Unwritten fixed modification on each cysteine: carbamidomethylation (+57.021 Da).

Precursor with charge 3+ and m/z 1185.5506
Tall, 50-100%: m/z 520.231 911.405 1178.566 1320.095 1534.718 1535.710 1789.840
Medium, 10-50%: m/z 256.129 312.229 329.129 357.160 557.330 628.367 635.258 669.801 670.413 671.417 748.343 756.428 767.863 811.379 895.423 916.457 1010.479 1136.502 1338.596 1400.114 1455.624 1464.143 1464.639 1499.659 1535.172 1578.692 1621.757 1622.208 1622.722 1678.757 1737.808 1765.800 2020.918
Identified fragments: no ion series assigned
Match: no confident match
Neutral mass: 3553.630 Da

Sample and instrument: Origin (species): Chlamydomonas reinhardtii. The digestion used trypsin. Measured on Orbitrap Exploris 480.